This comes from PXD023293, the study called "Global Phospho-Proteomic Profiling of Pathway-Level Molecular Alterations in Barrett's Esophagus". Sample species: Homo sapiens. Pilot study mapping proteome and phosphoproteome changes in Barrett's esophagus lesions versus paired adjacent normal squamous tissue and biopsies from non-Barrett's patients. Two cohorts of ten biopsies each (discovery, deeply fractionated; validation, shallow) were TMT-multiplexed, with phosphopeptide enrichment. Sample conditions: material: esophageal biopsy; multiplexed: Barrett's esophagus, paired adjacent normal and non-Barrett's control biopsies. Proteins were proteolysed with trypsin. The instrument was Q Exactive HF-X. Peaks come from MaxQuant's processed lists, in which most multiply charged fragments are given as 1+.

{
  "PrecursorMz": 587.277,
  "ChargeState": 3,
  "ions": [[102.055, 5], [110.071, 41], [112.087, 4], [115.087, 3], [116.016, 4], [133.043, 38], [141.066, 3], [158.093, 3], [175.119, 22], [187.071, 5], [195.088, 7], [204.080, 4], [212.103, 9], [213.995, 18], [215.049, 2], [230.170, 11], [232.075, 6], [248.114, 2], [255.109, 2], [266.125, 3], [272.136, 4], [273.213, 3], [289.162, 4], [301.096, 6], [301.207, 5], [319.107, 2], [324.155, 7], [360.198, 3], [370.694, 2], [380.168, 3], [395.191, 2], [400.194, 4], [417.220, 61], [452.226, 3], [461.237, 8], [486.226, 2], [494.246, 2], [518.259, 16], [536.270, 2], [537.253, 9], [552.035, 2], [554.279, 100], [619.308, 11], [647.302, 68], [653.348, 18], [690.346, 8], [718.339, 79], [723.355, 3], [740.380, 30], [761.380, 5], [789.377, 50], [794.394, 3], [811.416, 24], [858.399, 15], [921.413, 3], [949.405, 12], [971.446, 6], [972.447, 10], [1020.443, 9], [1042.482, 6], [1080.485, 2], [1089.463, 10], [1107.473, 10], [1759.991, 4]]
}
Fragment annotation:
175.119: y1
289.162: y2
360.198: y3
417.220: y4
554.279: y5
653.348: y6
740.380: y7
370.694: y7 2+
811.416: y8
971.446: y9
486.226: y9 2+
1042.482: y10
301.207: b1
461.237: b2
518.259: b3
647.302: b4
718.339: b5
789.377: b6
949.405: b7
1020.443: b8
1107.473: b9
158.093: y1-NH3
272.136: y2-NH3
400.194: y4-NH3
537.253: y5-NH3
723.355: y7-NH3
794.394: y8-NH3
1089.463: b9-H2O
273.213: a1
619.308: a4
690.346: a5
761.380: a6
921.413: a7
187.071: internal GE
195.088: internal HG
204.080: internal AC(cam)-CO
232.075: internal AC(cam)
266.125: internal HGA
301.096: internal C(cam)AS-H2O
319.107: internal C(cam)AS
380.168: internal HGAN
102.055: immonium E
110.071: immonium H
112.087: immonium R-NH3
133.043: immonium C(cam)
230.170: cleaved tag
ID: (tmt)-AC(cam)GEAAC(cam)ASVHGANR [0.99]
PTMs: a TMT 6/10/11-plex tag on the N-terminus, carbamidomethylation on C2 and carbamidomethylation on C7
Molecular formula: C66[13C]4H115N24[15N]O24S2
Monoisotopic mass: 1758.8093 Da
Intensity explained: 89%
Cleavages seen: 14 of 14
From protein: Succinate dehydrogenase [ubiquinone] flavoprotein subunit, mitochondrial (SDHA, P31040)
Taxon: Homo sapiens
Precursor neutral mass: 1758.809 Da
Stretches of unproven order: none